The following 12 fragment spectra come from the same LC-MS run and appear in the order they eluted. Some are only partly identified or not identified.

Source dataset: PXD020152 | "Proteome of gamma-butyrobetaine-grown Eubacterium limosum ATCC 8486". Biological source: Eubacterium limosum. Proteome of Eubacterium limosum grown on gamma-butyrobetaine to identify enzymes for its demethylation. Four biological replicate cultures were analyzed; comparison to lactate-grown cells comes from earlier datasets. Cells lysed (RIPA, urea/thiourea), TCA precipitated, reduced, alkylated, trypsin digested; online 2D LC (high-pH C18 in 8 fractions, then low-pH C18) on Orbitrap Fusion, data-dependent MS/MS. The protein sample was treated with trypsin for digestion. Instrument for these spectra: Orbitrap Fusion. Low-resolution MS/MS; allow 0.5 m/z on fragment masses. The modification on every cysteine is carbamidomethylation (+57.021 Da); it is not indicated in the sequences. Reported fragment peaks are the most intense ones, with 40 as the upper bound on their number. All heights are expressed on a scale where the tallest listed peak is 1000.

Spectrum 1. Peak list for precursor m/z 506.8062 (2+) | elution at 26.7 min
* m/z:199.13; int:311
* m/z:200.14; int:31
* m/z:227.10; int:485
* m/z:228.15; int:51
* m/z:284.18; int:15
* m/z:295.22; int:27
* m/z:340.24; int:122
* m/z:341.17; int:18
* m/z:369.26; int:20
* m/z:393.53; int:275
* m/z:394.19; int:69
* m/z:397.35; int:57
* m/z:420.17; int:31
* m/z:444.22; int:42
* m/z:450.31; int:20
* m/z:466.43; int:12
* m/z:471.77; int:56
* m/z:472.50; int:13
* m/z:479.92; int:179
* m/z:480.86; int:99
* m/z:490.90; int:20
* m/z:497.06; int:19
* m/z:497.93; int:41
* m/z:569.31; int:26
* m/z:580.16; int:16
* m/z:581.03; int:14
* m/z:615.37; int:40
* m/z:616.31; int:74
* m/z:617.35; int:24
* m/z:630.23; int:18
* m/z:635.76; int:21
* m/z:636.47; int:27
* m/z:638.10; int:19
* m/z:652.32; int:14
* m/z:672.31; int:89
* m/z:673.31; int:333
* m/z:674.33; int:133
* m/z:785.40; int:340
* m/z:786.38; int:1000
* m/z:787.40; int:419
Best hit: LIIGGN(deam)PVTK
Est. probability: 0.95
Monoisotopic mass: 1011.5964 Da
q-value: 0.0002
From protein: Quaternary-amine-specific corrinoid protein (mtqC, P0DX07)
Precursor neutral mass: 1011.598 Da
Fragment assignments: 444.22 = y4 | 616.31 = y6 | 673.31 = y7 | 786.38 = y8 | 393.53 = y8^2 | 227.10 = b2 | 340.24 = b3 | 397.35 = b4 | 569.31 = b6 | 199.13 = a2 | 369.26 = a4 | 497.93 = p-18^2 | 617.35 = y6+i | 674.33 = y7+i | 787.40 = y8+i

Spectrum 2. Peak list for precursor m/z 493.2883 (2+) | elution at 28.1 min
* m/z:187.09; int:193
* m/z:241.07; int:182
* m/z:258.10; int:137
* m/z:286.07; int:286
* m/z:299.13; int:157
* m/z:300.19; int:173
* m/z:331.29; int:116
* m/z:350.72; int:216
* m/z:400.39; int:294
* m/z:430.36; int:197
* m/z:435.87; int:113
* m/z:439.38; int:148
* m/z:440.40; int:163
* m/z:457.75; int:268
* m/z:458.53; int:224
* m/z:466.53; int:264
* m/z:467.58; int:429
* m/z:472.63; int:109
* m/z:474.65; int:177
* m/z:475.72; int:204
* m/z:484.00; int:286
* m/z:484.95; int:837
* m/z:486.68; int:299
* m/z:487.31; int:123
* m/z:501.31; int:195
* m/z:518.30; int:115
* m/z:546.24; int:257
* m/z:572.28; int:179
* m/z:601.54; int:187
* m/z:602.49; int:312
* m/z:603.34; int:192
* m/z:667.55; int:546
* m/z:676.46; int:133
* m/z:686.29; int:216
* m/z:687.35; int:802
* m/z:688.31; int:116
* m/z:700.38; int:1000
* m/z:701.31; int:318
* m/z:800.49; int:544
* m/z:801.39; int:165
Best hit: N(deam)ALNAAVLAK
Est. probability: 0.50
Alternative assignments: NALN(deam)AAVLAK (prob. 0.45)
Localization is not certain.
From protein: Cysteine synthase (B2M23_08270, A0AAC9QTX2)
Precursor neutral mass: 984.562 Da
Fragment assignments, assuming the first: 331.29 = y3 | 430.36 = y4 | 501.31 = y5 | 572.28 = y6 | 686.29 = y7 | 400.39 = y8^2 | 435.87 = y9^2 | 187.09 = b2 | 300.19 = b3

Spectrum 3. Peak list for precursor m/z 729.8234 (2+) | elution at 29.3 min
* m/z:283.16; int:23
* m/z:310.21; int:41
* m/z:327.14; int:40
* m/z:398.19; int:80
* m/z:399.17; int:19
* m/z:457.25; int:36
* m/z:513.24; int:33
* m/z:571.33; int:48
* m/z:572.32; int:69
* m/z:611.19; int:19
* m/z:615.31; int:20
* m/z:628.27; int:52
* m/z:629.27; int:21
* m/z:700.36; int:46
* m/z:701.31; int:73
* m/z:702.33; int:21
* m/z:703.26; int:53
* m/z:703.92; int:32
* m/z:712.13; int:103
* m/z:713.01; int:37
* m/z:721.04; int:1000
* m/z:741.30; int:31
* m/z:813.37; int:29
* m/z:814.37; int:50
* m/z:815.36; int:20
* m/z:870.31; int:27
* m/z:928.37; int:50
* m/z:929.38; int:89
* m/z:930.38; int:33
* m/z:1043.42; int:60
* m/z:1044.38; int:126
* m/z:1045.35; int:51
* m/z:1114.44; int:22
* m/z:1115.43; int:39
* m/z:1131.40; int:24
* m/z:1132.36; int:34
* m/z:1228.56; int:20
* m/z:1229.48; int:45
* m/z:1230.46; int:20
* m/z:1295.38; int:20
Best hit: QTN(deam)ADDLENFYK
Est. probability: 0.55
Alternative assignments: QTNADDLEN(deam)FYK (prob. 0.35)
Localization is not certain.
From protein: Trimethylamine methyltransferase (B2M23_02255, A0AAC9QRJ9)
Precursor neutral mass: 1457.632 Da
Fragment assignments, assuming the first: 310.21 = y2 | 457.25 = y3 | 571.33 = y4 | 700.36 = y5 | 813.37 = y6 | 928.37 = y7 | 1043.42 = y8 | 1114.44 = y9 | 1229.48 = y10 | 615.31 = y10^2 | 327.14 = b3-18 | 398.19 = b4-18 | 399.17 = b4-17 | 513.24 = b5-18 | 628.27 = b6-18 | 741.30 = b7-18 | 870.31 = b8-18 | 1131.40 = b10-18 | 1132.36 = b10-17 | 721.04 = p-18^2 | 1230.46 = y10+i

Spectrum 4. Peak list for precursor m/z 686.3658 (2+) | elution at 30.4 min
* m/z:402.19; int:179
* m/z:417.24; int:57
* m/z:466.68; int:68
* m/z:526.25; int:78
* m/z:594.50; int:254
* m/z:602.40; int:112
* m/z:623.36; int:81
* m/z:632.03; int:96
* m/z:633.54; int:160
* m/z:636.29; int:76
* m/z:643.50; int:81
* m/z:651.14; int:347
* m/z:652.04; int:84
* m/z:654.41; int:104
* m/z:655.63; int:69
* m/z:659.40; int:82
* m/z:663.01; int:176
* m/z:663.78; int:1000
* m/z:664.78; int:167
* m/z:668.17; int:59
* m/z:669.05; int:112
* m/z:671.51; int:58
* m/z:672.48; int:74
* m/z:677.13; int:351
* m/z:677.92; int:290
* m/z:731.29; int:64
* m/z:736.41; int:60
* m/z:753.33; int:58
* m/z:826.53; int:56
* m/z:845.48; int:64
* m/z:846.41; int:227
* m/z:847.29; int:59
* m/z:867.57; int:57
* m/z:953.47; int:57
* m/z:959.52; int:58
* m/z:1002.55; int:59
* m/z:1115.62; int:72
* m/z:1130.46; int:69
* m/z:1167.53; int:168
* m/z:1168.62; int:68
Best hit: ALNNLN(deam)ESLGGLR
Est. probability: 0.95
Monoisotopic mass: 1370.7154 Da
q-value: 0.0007
From protein: Ribosome-recycling factor (frr, A0AAC9QXQ1)
Precursor neutral mass: 1370.717 Da
Fragment assignments: 402.19 = y4 | 602.40 = y6 | 731.29 = y7 | 846.41 = y8 | 959.52 = y9 | 594.50 = y11^2 | 651.14 = y12^2 | 526.25 = b5 | 623.36 = b6-18 | 753.33 = b7-17 | 953.47 = b9-17 | 677.13 = p-18^2 | 847.29 = y8+i

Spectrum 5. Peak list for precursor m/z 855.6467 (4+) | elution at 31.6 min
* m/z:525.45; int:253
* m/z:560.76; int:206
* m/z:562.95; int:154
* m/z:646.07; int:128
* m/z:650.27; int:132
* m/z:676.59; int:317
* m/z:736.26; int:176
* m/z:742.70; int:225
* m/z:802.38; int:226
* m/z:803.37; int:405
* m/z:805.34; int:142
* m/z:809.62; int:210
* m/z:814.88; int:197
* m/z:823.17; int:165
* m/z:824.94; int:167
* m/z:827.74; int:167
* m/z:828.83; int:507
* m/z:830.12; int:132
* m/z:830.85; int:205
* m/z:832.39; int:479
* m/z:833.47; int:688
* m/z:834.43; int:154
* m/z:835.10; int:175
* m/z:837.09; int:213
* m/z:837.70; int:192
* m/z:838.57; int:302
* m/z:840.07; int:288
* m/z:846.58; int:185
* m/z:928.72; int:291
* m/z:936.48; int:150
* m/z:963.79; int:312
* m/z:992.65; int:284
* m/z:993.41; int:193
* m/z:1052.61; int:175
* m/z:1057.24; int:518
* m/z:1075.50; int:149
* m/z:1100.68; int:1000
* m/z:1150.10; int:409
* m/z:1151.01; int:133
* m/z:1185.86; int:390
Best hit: HEAPADDSILAVSEGAENILSDDKGENNHENK selected as M+1
Est. probability: 0.90
Monoisotopic mass: 3417.5557 Da
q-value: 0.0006
From protein: Phosphate-starvation-inducible PsiE family protein (B2M23_18295, A0AAC9W4P2)
Precursor neutral mass: 3418.558 Da (M+1 peak)
Fragment assignments: 650.27 = y11^2 | 928.72 = y16^2 | 963.79 = y17^2 | 992.65 = y18^2 | 1057.24 = y19^2 | 1100.68 = y20^2 | 1150.10 = y21^2 | 1185.86 = y22^2 | 828.83 = y23^3 | 736.26 = b7 | 823.17 = b8 | 936.48 = b9 | 525.45 = b10^2 | 560.76 = b11^2 | 805.34 = b8-18

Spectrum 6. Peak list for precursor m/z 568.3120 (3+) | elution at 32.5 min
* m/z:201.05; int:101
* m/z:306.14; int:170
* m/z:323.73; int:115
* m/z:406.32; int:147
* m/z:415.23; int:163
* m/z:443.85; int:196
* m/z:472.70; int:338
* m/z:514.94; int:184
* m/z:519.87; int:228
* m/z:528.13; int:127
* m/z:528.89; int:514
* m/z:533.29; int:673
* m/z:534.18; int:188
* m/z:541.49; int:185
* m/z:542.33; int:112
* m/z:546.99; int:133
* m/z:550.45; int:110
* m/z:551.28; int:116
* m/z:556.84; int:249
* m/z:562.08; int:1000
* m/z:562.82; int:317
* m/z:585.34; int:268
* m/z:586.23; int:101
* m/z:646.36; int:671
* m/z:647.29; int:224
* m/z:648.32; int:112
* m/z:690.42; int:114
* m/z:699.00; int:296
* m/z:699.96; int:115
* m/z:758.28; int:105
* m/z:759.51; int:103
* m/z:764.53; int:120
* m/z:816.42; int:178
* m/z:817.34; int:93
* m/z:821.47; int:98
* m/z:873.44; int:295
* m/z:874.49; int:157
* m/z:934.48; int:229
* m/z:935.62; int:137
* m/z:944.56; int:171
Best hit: QKEMLQAGGLINLMR selected as M+1
Est. probability: 0.99
Monoisotopic mass: 1700.9066 Da
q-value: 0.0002
Precursor neutral mass: 1701.914 Da (M+1 peak)
Fragment assignments: 306.14 = y2 | 533.29 = y4 | 646.36 = y5 | 323.73 = y5^2 | 816.42 = y7 | 873.44 = y8 | 944.56 = y9 | 758.28 = b6 | 415.23 = b7^2 | 443.85 = b8^2 | 528.89 = b10^2 | 585.34 = b11^2 | 699.00 = b13^2 | 764.53 = b14^2 | 406.32 = b7-18^2 | 472.70 = y9^2 or b9^2 | 562.08 = p-18^3 | 534.18 = y4+i | 647.29 = y5+i | 817.34 = y7+i | 874.49 = y8+i

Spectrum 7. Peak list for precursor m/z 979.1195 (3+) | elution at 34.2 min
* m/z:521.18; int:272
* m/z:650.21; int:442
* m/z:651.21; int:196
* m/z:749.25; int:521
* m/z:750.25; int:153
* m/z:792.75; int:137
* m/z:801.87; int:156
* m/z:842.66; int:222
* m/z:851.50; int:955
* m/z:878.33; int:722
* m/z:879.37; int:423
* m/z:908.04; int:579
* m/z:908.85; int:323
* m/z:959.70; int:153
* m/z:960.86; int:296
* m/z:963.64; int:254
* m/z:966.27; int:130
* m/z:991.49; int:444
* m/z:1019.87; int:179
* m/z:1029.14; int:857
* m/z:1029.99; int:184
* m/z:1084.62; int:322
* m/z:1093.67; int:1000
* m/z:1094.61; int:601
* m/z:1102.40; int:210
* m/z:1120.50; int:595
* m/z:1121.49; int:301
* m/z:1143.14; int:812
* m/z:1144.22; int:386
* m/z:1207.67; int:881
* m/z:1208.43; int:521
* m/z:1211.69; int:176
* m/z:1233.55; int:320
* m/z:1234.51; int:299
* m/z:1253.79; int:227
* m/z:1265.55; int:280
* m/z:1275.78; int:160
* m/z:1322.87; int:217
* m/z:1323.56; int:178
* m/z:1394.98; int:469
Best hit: EAIAQDLGDGKMEDEVIEIEVEDDGSK selected as M+1
Est. probability: 0.99
Monoisotopic mass: 2933.3336 Da
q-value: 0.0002
Precursor neutral mass: 2934.337 Da (M+1 peak)
Fragment assignments: 521.18 = y5 | 650.21 = y6 | 749.25 = y7 | 878.33 = y8 | 991.49 = y9 | 1120.50 = y10 | 1233.55 = y11 | 1211.69 = y22^2 | 1275.78 = y23^2 | 801.87 = b15^2 | 851.50 = b16^2 | 908.04 = b17^2 | 1029.14 = b19^2 | 1093.67 = b20^2 | 1143.14 = b21^2 | 1207.67 = b22^2 | 1265.55 = b23^2 | 1322.87 = b24^2 | 1394.98 = b26^2 | 1102.40 = y10-18 | 792.75 = b15-18^2 | 963.64 = b18-18^2 | 1019.87 = b19-18^2 | 1084.62 = b20-18^2 | 651.21 = y6+i | 750.25 = y7+i | 879.37 = y8+i | 1121.49 = y10+i | 1234.51 = y11+i

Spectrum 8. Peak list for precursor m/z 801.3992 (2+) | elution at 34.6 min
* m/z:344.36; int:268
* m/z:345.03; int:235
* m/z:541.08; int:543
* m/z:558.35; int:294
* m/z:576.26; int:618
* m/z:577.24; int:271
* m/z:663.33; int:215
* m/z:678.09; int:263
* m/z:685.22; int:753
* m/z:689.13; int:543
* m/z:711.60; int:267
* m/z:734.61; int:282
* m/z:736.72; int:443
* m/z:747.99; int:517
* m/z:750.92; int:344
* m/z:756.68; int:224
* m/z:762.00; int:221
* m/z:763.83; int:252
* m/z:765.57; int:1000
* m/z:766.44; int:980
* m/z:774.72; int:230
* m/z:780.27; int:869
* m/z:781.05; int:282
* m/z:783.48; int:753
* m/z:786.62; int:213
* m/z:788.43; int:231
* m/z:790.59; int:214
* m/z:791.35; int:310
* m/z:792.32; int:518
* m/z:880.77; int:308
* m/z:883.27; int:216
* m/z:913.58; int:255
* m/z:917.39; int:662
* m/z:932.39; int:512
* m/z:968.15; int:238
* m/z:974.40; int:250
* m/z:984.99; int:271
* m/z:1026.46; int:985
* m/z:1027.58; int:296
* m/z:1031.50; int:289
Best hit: unidentified
Precursor neutral mass: 1600.784 Da

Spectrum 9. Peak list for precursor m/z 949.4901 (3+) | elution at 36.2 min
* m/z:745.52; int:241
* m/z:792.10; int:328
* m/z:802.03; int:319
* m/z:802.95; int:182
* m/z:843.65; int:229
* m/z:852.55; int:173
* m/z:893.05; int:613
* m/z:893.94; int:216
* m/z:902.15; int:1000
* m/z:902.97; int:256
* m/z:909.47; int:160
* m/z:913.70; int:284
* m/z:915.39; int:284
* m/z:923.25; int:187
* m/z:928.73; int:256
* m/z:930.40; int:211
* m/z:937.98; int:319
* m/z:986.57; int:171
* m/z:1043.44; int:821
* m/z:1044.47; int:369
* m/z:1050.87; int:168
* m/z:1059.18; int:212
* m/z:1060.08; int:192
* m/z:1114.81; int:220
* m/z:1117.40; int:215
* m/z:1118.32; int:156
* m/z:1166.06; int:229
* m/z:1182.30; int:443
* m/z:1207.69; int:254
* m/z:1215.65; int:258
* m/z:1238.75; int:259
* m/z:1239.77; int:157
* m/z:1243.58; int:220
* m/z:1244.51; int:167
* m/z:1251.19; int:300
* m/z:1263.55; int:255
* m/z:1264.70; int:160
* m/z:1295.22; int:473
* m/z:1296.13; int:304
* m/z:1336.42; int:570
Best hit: IPGHIELLGEGM(ox)PEITVGCTIEIIHT selected as M+1
Est. probability: 0.90
Monoisotopic mass: 2844.4402 Da
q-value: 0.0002
From protein: PTS glucitol/sorbitol transporter subunit IIA (B2M23_04060, A0A0U2MC79)
Precursor neutral mass: 2845.448 Da (M+1 peak)
Fragment assignments: 986.57 = y8 | 1043.44 = y9 | 1243.58 = y11 | 792.10 = y14^2 | 1263.55 = b12 | 745.52 = b14^2 | 802.03 = b15^2 | 852.55 = b16^2 | 902.15 = b17^2 | 1117.40 = b21^2 | 1182.30 = b22^2 | 1238.75 = b23^2 | 1295.22 = b24^2 | 893.05 = b17-18^2 | 930.40 = b9 or b18^2 | 1044.47 = y9+i | 1244.51 = y11+i | 1264.70 = b12+i

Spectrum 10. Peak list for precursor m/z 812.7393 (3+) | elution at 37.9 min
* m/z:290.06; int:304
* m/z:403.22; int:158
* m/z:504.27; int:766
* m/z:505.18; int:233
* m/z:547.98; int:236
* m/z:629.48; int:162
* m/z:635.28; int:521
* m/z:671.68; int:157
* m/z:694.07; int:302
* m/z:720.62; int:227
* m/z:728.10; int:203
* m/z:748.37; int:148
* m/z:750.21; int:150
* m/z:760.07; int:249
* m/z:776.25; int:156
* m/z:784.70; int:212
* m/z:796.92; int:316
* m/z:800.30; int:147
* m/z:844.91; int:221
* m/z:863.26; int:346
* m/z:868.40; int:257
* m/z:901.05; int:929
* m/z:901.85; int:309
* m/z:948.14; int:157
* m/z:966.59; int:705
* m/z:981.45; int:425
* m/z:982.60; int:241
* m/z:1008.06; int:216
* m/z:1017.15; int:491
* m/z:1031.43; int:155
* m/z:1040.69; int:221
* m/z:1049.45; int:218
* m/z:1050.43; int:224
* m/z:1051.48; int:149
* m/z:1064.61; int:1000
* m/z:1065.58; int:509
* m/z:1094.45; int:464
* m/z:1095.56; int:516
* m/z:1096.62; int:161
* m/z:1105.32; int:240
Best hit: LIEPTEGQIIYEGEDIMTLDR selected as M+1
Est. probability: 0.99
Monoisotopic mass: 2434.1938 Da
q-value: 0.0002
From protein: ABC transporter ATP-binding protein (B2M23_13695, A0A1H0VS15)
Precursor neutral mass: 2435.196 Da (M+1 peak)
Fragment assignments: 290.06 = y2 | 403.22 = y3 | 504.27 = y4 | 635.28 = y5 | 748.37 = y6 | 863.26 = y7 | 1049.45 = y9 | 671.68 = y11^2 | 728.10 = y12^2 | 784.70 = y13^2 | 1040.69 = y18^2 | 1105.32 = y19^2 | 868.40 = b8 | 981.45 = b9 | 1094.45 = b10 | 547.98 = b10^2 | 629.48 = b11^2 | 694.07 = b12^2 | 901.05 = b16^2 | 966.59 = b17^2 | 1017.15 = b18^2 | 1008.06 = b18-18^2 | 1064.61 = b19-18^2 | 1031.43 = y9-18 or y18-18^2 | 505.18 = y4+i | 982.60 = b9+i

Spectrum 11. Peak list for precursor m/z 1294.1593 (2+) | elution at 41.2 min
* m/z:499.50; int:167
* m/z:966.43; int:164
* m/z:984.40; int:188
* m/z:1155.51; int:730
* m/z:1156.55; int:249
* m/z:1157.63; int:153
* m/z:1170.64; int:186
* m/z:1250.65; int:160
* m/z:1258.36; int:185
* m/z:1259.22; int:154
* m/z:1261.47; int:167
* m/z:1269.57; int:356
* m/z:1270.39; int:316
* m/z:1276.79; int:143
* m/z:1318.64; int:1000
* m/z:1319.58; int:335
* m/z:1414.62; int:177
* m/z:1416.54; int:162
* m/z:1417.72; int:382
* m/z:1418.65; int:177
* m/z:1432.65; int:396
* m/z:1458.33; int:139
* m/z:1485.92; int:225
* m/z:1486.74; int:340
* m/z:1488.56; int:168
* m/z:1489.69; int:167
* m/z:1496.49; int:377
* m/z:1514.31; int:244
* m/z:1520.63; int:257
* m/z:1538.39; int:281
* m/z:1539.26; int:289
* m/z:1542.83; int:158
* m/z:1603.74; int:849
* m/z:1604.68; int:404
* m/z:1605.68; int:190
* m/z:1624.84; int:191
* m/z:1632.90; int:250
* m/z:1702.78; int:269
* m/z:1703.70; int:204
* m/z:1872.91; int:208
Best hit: AADALSWGLVN(deam)AVYPADELMPAALK
Est. probability: 0.85
Monoisotopic mass: 2586.3040 Da
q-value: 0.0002
Precursor neutral mass: 2586.304 Da
Fragment assignments: 1155.51 = y11 | 1318.64 = y12 | 1417.72 = y13 | 1603.74 = y15 | 1702.78 = y16 | 1872.91 = y18 | 984.40 = b10 | 1170.64 = b12 | 1269.57 = b13 | 1432.65 = b14 | 966.43 = b10-18 | 1414.62 = b14-18 | 1156.55 = y11+i | 1270.39 = b13+i | 1319.58 = y12+i | 1418.65 = y13+i | 1604.68 = y15+i | 1703.70 = y16+i

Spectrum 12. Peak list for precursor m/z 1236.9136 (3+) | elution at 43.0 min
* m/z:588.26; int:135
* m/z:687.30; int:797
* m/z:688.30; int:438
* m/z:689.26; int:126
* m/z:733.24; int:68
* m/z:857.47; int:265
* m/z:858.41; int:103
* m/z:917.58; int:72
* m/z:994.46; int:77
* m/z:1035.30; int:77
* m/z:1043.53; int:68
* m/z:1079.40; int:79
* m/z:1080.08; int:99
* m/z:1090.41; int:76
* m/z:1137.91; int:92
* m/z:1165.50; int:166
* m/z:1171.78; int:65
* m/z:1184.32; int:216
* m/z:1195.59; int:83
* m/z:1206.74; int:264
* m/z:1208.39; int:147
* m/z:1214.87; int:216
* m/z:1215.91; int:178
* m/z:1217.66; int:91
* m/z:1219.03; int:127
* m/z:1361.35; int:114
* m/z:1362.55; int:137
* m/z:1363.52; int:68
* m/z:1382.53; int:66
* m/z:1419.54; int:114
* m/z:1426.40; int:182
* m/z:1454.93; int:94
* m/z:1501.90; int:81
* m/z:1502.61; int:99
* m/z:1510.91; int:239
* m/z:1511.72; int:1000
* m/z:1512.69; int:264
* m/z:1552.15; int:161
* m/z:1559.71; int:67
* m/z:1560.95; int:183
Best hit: M(ox)DVLLPLFDDADPTWELVAMTCDN(deam)AGIPNTVEK selected as M+1
Est. probability: 0.70
Alternative assignments: M(ox)DVLLPLFDDADPTWELVAMTCDNAGIPN(deam)TVEK selected as M+1 (prob. 0.20)
From protein: Methylcorrinoid:tetrahydrofolate methyltransferase (mtqA, P0DX08)
Precursor neutral mass: 3707.719 Da (M+1 peak)
Fragment assignments, assuming the first: 687.30 = y6 | 857.47 = y8 | 1043.53 = y10 | 1419.54 = y13 | 917.58 = y17^2 | 1382.53 = y25^2 | 1560.95 = y28^2 | 588.26 = b5 | 1559.71 = b14 | 994.46 = b17^2 | 1079.40 = b19^2 | 1195.59 = b21^2 | 1426.40 = b25^2 | 1454.93 = b26^2 | 1165.50 = y21-17^2 or y21-18^2 | 1552.15 = y28-17^2 or y28-18^2 | 688.30 = y6+i | 858.41 = y8+i